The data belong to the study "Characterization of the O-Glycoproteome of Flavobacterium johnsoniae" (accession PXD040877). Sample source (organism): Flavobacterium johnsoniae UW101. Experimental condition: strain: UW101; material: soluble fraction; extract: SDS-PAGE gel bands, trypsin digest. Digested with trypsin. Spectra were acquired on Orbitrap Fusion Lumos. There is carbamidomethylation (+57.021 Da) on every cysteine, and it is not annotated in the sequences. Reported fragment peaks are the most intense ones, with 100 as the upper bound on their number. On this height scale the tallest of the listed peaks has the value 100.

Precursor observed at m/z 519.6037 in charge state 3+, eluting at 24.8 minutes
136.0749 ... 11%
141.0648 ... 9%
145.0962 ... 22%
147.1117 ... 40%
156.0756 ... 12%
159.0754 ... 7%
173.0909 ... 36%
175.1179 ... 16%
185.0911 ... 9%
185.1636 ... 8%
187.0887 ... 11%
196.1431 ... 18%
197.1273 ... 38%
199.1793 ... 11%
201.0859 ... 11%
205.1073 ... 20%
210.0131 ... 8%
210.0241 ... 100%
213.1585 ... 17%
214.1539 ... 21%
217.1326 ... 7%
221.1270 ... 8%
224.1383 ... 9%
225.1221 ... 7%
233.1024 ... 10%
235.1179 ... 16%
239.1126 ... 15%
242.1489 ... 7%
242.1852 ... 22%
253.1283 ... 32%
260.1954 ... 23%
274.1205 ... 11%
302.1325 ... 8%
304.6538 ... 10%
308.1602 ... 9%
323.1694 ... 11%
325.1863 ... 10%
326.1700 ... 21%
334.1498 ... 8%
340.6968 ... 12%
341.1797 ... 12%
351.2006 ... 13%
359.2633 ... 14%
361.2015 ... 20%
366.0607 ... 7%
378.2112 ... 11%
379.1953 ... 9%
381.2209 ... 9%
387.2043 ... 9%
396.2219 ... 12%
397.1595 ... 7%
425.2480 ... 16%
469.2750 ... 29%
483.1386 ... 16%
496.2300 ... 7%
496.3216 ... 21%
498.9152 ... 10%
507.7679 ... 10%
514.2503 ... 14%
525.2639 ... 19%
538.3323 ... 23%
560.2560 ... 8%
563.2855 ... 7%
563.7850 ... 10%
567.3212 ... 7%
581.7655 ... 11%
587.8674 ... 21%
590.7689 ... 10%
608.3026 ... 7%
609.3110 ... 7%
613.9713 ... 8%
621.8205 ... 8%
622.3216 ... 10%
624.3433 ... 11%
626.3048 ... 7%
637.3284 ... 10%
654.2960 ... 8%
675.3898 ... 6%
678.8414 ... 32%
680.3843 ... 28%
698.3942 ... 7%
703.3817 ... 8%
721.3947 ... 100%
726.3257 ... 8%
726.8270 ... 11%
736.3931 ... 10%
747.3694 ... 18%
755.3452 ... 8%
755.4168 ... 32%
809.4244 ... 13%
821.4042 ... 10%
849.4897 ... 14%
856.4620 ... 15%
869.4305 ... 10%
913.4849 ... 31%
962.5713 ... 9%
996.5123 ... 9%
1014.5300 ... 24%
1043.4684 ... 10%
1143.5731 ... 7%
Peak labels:
y1 +K 147.1117
y2 +I 260.1954
y3 +V 359.2633
y4 +H 496.3216
y5 +W[Oxidation] 698.3942
y6 +G 755.4168
y6^2 378.2112
y7 +T 856.4620
y8 +G 913.4849
y9 +T 1014.5300
y9^2 507.7679
y10 +E 1143.5731
b2 +QL 242.1489
y2-18 242.1852
y9-18 996.5123
y10-18^2 563.2855
b2-18 224.1383
b2-17 225.1221
b3-18 325.1863
b3-17 326.1700
b4-18 396.2219
b5-18 525.2639
b6-18 626.3048
b10-18 1043.4684
b11-18^2 590.7689
a2 214.1539
int. TAE 302.1325
int. GW[Oxidation]H 397.1595
int. GW[Oxidation]HV 496.2300
Sequence: QLTAETGTGW[Oxidation]HVIK
Assignment confidence: high
Mods: oxidation on W10 | Molecular formula: C69H109N19O22 | Monoisotopic mass: 1555.7995 Da | Bond coverage: 11 of 13 | From protein: Succinate--CoA ligase [ADP-forming] subunit beta (sucC, A5FHX8) | Residues: 37-50 | Residues whose order the peaks leave open: Q1-L2, T3-A4